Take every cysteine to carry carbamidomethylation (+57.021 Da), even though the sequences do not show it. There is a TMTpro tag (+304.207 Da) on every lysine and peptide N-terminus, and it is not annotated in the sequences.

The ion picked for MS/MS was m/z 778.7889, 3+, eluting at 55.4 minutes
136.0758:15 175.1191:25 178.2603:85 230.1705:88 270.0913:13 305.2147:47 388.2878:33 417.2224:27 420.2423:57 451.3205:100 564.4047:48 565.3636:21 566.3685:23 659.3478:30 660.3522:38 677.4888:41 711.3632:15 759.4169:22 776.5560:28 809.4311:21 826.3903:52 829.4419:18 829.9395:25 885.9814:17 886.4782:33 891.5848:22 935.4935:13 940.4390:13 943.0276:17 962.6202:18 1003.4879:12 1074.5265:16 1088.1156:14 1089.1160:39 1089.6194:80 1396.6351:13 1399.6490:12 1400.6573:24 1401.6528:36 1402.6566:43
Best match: DYQDNKADVILK 0.99
Formula: C86[13C]21H175N19[15N]6O31 | Theoretical neutral mass: 2333.3412 Da | Mass error: +1.6 ppm | Intensity explained: 42% | Backbone bonds with an ion: 10 of 11 | Order taken from the database: Y2-Q3
Peak labels:
136.0758,Y immonium
305.2147,cleaved tag
420.2423,b1
451.3205,y1
564.4047,y2
677.4888,y3
711.3632,b3
776.5560,y4
826.3903,b4
829.4419,b9 2+
829.9395,b9 2+ isotope
885.9814,b10 2+
886.4782,b10 2+ isotope
891.5848,y5
940.4390,b5
962.6202,y6

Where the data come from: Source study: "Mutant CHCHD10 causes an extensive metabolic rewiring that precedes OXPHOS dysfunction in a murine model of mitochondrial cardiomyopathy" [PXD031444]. Organism(s): Mus musculus. Conditions of this sample: material: heart. enzyme=trypsin. MS/MS on Orbitrap Fusion Lumos, fragmentation by HCD.